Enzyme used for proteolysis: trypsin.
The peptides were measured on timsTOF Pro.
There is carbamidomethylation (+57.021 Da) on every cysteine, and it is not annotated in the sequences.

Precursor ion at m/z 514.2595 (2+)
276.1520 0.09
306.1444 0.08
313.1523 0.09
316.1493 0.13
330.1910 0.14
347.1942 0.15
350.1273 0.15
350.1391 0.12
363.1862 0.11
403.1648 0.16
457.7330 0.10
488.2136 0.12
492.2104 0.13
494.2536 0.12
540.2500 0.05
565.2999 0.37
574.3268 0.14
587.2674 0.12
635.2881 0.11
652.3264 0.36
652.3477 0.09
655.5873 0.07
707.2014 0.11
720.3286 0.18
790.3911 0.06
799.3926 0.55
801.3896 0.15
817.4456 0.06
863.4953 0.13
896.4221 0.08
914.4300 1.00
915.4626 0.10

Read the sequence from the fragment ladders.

Precursor m/z 514.2595, charge 2+, neutral mass 1026.504 Da.

y ladder, read from the C-terminal end, beginning with water plus a proton (19.018):
y2 276.1520: +257.1342 = a gap that fits A + W, or E + K, or R + T (order open)
y3 347.1942: +71.0422 = A
y4 494.2536: +147.0594 = F
y5 565.2999: +71.0463 = A
y6 652.3264: +87.0265 = S
y7 799.3926: +147.0662 = F
y8 914.4300: +115.0374 = D
The gap from the last y ion to the whole peptide (MH+) is 113.08, which corresponds to L/I

Combined: LDFSAFA{257.1342}. These steps give only the mass of each gap. Each L may be isoleucine.

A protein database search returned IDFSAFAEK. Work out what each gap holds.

- EK: calculated 257.138, observed 257.1342
Its calculated mass is 1026.502 Da, and the precursor gives 1026.504.

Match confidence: 99%
Fragment matches: 276.1520 [y2]; 347.1942 [y3]; 494.2536 [y4]; 565.2999 [y5]; 652.3264 [y6]; 799.3926 [y7]; 914.4300 [y8]; 635.2881 [y6-17]; 896.4221 [y8-18]; 306.1444 [int FSA]